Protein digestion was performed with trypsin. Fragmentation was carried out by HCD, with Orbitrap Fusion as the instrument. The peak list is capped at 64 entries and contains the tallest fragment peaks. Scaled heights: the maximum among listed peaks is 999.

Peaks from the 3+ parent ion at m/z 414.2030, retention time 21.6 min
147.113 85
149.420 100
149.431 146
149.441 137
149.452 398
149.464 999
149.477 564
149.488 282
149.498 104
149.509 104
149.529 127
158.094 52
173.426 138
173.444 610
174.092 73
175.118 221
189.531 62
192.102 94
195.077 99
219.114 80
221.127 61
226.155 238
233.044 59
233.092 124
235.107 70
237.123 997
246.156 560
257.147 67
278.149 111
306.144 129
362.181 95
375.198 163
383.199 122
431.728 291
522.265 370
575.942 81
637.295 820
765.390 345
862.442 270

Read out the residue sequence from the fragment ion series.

Since the precursor at m/z 414.2030 has charge 3+, its neutral mass is 1239.587 Da.

y ions: C-terminus first, starting mass water plus a proton (19.018):
y1 175.118: +156.100 = R
y2 246.156: +71.038 = A
y3 375.198: +129.042 = E
y4 522.265: +147.067 = F
y5 637.295: +115.030 = D
y6 765.390: +128.095 = K
y7 862.442: +97.052 = P
What is left from the last y ion to MH+: 378.15 = an open gap

So far the sequence reads [gap 378.15]PKDFEAR, with masses in place of the unread parts.

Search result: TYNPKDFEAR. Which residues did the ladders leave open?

The gap of 378.15 is TYN, calculated 378.154.
The whole peptide comes to 1239.588 Da, against 1239.587 measured.

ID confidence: 0.99
Peak assignments:
ion	m/z
y1	175.118
y2	246.156
y3	375.198
y4	522.265
y5	637.295
y6	765.390
y6^2+	383.199
y7	862.442
y7^2+	431.728
y1-17	158.094
a2	237.123
int PK	226.155